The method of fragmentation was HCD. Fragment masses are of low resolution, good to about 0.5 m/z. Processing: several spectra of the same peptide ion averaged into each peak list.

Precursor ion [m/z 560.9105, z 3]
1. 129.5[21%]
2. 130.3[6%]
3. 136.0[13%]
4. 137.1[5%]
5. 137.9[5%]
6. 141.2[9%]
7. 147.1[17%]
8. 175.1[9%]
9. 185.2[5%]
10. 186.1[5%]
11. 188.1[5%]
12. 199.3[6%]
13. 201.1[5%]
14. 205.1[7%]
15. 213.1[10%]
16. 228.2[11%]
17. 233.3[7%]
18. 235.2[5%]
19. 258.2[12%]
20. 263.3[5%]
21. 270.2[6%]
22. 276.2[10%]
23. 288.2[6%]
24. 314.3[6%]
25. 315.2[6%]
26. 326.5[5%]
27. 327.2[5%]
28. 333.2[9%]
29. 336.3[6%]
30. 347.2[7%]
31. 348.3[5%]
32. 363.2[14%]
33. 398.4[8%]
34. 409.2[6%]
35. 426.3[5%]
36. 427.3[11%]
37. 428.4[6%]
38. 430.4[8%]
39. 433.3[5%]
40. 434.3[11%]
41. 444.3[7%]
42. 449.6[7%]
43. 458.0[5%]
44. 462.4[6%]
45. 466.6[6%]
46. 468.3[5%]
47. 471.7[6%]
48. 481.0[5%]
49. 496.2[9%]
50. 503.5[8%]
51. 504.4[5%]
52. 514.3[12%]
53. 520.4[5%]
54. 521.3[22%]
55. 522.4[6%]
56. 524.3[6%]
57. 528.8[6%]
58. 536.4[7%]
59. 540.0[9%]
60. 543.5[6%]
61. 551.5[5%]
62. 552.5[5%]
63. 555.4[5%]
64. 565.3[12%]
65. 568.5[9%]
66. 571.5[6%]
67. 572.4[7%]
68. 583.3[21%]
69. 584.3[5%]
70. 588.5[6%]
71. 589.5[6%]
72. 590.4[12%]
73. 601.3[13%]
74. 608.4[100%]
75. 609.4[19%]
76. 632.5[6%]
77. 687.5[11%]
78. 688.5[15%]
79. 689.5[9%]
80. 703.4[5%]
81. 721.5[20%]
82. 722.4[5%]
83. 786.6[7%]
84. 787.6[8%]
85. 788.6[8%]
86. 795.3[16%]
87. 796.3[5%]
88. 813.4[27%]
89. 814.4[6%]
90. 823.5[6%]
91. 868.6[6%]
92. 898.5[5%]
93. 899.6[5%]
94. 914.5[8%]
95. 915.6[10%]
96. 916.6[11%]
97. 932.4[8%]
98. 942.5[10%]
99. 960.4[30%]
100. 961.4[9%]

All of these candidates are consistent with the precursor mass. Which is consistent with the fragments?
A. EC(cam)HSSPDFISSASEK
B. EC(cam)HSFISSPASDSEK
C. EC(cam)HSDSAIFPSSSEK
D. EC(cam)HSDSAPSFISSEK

Best fit: A
b and y ions matched to peaks: 16 for A, 8 for B, 11 for C and 9 for D.

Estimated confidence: very high
Peaks accounted for:
  147.1 y1
  276.2 y2
  363.2 y3
  434.3 y4
  521.3 y5
  608.4 y6
  721.5 y7
  868.6 y8
  427.3 b3
  514.3 b4
  601.3 b5
  813.4 b7
  960.4 b8
  590.4 y6-H2O
  409.2 b3-H2O
  496.2 b4-H2O
  583.3 b5-H2O
  795.3 b7-H2O
  942.5 b8-H2O
  522.4 y5 M+1
  609.4 y6 M+1
  722.4 y7 M+1
  796.3 b7-H2O M+1
  814.4 b7 M+1
  961.4 b8 M+1